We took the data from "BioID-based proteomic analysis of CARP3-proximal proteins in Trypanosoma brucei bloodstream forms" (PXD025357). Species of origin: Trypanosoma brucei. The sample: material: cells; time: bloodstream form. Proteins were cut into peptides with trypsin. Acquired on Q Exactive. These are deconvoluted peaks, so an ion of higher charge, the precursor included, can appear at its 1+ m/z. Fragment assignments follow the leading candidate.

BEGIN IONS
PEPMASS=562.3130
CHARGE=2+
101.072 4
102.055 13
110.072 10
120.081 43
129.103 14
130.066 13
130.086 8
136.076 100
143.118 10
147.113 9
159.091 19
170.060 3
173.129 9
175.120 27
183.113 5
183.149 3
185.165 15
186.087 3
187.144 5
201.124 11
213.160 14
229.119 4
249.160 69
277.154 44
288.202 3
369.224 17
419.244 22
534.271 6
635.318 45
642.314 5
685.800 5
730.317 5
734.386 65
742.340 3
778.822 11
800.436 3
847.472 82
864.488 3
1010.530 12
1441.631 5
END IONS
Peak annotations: 136.076 is immonium Y; 847.472 is y7; 249.160 is a2; 734.386 is y6; 635.318 is y5; 277.154 is b2; 175.120 is y1; 419.244 is y3; 185.165 is internal LV-CO; 213.160 is internal LV; 1010.530 is y8; 201.124 is internal VT; 173.129 is internal VT-CO; 534.271 is y4; 183.113 is internal VT-H2O; 229.119 is internal DL
Best candidate: LYLVTDLMR
Posterior probability: 0.99
Modified residues: none; Calculated mass: 1122.6107 Da; Precursor error: +0.6 ppm; Explained intensity: 71%; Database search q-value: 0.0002; Source protein: Mitogen-activated protein kinase, putative (Tb08.10J17.560, Q580Z7); Species: Trypanosoma brucei